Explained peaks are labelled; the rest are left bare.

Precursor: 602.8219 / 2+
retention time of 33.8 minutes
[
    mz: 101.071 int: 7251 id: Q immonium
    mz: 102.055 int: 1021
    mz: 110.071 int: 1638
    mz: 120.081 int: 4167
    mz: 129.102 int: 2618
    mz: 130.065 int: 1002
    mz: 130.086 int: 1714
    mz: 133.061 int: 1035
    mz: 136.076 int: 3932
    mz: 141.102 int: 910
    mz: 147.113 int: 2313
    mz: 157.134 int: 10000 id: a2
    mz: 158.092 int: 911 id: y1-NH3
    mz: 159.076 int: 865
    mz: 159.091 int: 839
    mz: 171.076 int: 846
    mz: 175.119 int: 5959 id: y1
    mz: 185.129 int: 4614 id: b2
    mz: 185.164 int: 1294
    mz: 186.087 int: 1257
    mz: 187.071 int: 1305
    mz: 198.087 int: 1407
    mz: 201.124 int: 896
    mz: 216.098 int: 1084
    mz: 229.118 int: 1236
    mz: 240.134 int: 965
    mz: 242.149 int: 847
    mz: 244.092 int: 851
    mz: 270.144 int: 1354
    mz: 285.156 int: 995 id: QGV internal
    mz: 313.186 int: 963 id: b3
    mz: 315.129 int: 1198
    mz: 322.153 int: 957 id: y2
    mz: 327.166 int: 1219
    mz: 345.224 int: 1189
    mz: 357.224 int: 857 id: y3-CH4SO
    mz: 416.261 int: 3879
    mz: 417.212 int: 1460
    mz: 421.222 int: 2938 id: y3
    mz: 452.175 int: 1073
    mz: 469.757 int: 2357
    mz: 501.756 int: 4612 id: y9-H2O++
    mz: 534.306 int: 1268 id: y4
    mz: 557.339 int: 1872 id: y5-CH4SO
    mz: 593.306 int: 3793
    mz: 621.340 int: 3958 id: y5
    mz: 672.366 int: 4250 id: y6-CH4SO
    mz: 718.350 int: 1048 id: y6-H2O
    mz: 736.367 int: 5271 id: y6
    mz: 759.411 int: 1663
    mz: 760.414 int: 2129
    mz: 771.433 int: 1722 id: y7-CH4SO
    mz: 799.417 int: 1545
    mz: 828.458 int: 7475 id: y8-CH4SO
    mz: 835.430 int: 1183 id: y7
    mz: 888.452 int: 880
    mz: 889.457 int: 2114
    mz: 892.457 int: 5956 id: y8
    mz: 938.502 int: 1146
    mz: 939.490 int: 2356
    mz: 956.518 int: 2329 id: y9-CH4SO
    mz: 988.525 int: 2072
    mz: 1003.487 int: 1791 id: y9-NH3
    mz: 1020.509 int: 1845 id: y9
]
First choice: AIQGVDSIVM[+15.9949]R, high, 99%
Modified residues: oxidation on M10 | Molecular formula: C50H89N15O17S | Calculated monoisotopic mass: 1203.6282 Da | Precursor error: +0.9 ppm | Bonds covered: 9 of 10 | Protein: Possible lipoprotein LprC (lprC, O86337) | Protein's organism: Mycobacterium tuberculosis | Neutral mass: 1203.629 Da | Order not fixed by the main ion series: A1-I2

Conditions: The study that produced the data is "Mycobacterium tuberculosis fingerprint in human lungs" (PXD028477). Species listed for the study: Homo sapiens and Mycobacterium tuberculosis H37Rv. Recorded for this sample: material: exhaled breath condensate; extract: total protein, trypsin digest. Digestion enzyme: trypsin. Data acquired on Q Exactive HF-X.